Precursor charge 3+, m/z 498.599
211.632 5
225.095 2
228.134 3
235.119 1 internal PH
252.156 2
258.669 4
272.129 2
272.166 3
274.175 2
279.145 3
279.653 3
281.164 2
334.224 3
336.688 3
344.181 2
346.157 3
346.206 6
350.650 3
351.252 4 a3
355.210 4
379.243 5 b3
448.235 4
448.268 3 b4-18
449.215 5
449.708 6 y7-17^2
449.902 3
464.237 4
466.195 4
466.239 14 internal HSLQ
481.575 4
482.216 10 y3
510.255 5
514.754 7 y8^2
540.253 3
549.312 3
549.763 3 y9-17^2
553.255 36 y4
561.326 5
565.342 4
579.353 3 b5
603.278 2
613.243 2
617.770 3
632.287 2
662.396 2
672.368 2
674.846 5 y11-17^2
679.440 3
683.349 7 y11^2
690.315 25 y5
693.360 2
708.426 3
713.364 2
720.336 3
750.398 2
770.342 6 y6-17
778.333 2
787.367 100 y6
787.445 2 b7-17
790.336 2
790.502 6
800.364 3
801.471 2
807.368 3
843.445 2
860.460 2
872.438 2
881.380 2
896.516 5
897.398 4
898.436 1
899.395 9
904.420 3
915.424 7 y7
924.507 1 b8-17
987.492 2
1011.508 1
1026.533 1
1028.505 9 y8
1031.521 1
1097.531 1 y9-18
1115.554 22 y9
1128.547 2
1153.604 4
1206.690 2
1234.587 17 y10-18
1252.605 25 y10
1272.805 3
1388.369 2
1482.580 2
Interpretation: KLHSLQPHAC[+57.0215]FR (very high, 99%)
Modified residues: carbamidomethylation on C10
Molecular formula: C66H104N22O16S
Calculated monoisotopic mass: 1492.7721 Da
Cleavages seen: 9 of 11
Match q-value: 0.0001
Organism: Homo sapiens
Neutral mass: 1492.775 Da
Residues whose order the peaks leave open: C10-R12

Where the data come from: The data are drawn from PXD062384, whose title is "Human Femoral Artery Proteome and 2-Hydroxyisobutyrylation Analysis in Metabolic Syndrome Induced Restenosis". The sample was taken from Homo sapiens. The digesting enzyme was trypsin. These spectra were measured on timsTOF Pro. Note that fragments of known charge are reported as if singly charged.